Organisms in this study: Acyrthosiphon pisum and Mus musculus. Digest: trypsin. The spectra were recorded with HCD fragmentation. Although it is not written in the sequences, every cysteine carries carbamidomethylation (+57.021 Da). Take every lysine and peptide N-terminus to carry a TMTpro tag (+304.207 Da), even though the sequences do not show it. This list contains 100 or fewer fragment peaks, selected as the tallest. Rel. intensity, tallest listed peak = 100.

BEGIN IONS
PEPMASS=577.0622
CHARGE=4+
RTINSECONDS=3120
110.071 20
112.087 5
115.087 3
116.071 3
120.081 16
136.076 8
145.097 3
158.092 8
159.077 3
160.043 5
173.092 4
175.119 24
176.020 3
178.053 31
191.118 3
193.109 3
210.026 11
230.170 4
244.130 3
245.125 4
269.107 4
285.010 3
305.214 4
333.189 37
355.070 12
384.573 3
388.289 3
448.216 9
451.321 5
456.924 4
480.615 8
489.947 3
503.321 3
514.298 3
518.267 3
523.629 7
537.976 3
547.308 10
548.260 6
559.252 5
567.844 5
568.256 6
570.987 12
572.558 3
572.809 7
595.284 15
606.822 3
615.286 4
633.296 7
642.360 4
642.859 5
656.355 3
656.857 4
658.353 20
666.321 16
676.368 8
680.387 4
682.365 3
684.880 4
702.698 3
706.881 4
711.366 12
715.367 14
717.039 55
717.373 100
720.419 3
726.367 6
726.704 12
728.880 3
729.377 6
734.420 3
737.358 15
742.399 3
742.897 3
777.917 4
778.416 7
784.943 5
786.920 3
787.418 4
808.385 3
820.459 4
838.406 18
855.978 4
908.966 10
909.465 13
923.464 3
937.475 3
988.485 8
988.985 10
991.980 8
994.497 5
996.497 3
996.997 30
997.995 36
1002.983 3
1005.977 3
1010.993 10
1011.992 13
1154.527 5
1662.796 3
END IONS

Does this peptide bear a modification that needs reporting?
None to report.

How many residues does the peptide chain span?
The peptide has 15 residues.

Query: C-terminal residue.
R = arginine.

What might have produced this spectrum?
1. REKECGVTAAFDASR (99%)

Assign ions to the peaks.
- 175.119: y1
- 333.189: y3
- 448.216: y4
- 595.284: y5
- 666.321: y6
- 737.358: y7
- 838.406: y8
- 937.475: y9
- 994.497: y10
- 1154.527: y11
- 384.573: b4 3+
- 684.880: b6 2+
- 456.924: b6 3+
- 734.420: b7 2+
- 489.947: b7 3+
- 784.943: b8 2+
- 523.629: b8 3+
- 820.459: b9 2+
- 547.308: b9 3+
- 855.978: b10 2+
- 570.987: b10 3+
- 658.353: b12 3+
- 158.092: y1-NH3
- 245.125: y2-NH3
- 503.321: b3-NH3 2+
- 567.844: b4-NH3 2+
- 676.368: b6-NH3 2+
- 572.558: precursor-H2O 4+
- 572.809: precursor-NH3 4+
- 244.130: TAA internal
- 112.087: immonium R-NH3
- 120.081: immonium F
- 305.214: tag ion

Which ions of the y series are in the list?
y1, y3, y4, y5, y6, y7, y8, y9, y10 and y11.

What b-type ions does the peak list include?
b4, b6, b7, b8, b9, b10 and b12.

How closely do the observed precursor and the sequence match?
Since the calculated m/z is 577.0608, the error works out to +2.4 ppm.